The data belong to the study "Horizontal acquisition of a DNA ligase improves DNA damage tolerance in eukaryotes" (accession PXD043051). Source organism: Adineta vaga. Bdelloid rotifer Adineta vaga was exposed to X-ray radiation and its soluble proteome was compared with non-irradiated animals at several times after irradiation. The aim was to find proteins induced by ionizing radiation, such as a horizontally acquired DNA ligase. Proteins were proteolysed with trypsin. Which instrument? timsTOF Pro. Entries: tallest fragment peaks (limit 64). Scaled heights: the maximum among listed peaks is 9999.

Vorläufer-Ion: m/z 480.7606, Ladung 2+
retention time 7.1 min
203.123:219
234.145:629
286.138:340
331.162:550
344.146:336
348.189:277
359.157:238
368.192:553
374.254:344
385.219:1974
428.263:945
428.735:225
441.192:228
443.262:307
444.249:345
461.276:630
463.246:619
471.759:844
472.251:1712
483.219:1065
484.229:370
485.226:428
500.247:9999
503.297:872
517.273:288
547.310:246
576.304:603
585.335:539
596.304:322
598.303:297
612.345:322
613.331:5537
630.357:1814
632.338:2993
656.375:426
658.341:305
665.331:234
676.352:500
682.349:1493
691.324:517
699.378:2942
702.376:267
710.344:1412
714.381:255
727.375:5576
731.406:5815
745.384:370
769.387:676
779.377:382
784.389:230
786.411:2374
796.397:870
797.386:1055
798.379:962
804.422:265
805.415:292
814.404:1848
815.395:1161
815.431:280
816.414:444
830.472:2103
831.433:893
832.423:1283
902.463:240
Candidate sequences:
- RLDDLNSK [very strong]
Mods: none | Elemental formula: C39H69N13O15 | Monoisotopic mass: 959.5036 Da | Precursor mass error: +3.2 ppm | Observed mass: 959.507 Da | Order not fixed by the main ion series: none
Peak labels: y2 234.145 | y3 348.189 | y4 461.276 | y5 576.304 | y6 691.324 | y7 804.422 | b3 385.219 | b4 500.247 | b5 613.331 | b6 727.375 | b7 814.404 | y3-NH3 331.162 | y4-H2O 443.262 | y4-NH3 444.249 | y7-H2O 786.411 | b3-NH3 368.192 | b4-NH3 483.219 | b5-NH3 596.304 | b6-NH3 710.344 | b7-H2O 796.397 | b7-NH3 797.386 | a5 585.335 | a6 699.378 | precursor-H2O^2 471.759 | precursor-NH3^2 472.251 | int LDD 344.146
Further peaks fit a co-eluting peptide: MVVEEAKR, 2+, precursor 481.26. Ions: y3 374.254 | y4 503.297 | y5 632.338 | y6 731.406 | y7 830.472